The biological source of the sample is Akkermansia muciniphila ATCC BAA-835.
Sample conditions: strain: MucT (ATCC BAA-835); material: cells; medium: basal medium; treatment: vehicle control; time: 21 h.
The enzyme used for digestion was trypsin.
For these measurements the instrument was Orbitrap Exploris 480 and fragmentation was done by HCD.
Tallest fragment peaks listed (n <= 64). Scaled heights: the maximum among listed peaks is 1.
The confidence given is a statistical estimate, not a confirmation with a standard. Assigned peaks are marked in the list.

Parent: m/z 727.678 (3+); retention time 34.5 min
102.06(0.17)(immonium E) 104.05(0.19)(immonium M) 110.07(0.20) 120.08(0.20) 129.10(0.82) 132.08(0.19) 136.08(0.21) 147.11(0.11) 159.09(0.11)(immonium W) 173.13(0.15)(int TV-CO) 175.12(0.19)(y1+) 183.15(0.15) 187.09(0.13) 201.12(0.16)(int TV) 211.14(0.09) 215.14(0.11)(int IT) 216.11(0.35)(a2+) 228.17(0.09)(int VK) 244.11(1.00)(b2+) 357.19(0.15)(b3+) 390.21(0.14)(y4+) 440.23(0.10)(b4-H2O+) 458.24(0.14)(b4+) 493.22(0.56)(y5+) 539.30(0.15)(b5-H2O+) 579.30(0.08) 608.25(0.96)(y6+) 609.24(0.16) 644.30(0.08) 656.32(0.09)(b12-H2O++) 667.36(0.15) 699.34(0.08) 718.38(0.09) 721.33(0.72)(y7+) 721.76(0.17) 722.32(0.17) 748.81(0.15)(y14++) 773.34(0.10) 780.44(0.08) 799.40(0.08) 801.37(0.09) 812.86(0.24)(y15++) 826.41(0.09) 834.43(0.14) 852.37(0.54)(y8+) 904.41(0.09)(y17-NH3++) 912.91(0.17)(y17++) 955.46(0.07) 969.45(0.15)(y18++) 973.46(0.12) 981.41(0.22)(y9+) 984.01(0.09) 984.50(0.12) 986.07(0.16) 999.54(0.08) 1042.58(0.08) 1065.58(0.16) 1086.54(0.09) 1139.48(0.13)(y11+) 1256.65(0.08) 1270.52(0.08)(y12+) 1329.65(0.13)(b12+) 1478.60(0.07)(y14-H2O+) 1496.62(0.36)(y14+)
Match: GWITVKPEMGTEMLDCGASR - very high
PTMs: none | Explained intensity: 63% | Bonds covered: 14 of 19 | Protein's organism: Akkermansia muciniphila | Observed mass: 2180.012 Da | Order not fixed by the main ion series: G1-W2, P7-E8, G10-T11, G17-S19